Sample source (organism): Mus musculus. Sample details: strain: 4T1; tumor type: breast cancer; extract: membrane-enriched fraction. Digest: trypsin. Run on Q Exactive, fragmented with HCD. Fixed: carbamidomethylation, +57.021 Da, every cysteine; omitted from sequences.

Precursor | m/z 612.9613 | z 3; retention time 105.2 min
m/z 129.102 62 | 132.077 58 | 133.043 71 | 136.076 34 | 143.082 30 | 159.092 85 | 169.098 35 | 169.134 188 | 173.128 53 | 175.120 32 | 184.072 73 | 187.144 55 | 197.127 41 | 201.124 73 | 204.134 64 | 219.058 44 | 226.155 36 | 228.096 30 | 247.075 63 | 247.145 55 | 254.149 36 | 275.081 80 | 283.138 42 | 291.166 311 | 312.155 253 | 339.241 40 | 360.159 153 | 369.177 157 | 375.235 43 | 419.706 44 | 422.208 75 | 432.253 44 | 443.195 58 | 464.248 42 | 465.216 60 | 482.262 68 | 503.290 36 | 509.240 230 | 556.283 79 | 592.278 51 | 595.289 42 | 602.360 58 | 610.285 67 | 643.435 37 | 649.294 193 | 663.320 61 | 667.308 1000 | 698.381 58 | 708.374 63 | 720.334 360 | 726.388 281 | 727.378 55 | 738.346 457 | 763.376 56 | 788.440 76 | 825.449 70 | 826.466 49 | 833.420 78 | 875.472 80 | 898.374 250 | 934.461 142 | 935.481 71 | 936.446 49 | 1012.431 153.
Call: LGPVDMLVNCAGTSMSGK (0.99)
Modified residues: only the fixed ones
Calculated mass: 1835.8580 Da
Precursor mass error: +2.2 ppm
Share of listed intensity explained: 73%
From protein: 3-ketodihydrosphingosine reductase (Kdsr, Q6GV12)
Location: 112-129
Taxon: Mus musculus
Precursor neutral mass: 1835.862 Da
Stretches of unproven order: L1-D5, M6-L7, G17-K18
Marked peaks:
  204.134 y2
  291.166 y3
  422.208 y4
  509.240 y5
  610.285 y6
  667.308 y7
  738.346 y8
  898.374 y9
  1012.431 y10
  482.262 b5
  726.388 b7
  825.449 b8
  129.102 y1-H2O
  592.278 y6-H2O
  649.294 y7-H2O
  720.334 y8-H2O
  464.248 b5-H2O
  595.289 b6-H2O
  708.374 b7-H2O
  169.134 int(PV-CO)
  197.127 int(PV)
  247.075 int(DM)
  254.149 int(GPV)
  275.081 int(NC)
  312.155 int(PVD)
  360.159 int(DML)
  369.177 int(GPVD)
  443.195 int(PVDM)
  556.283 int(PVDML)
  133.043 imm C(cam)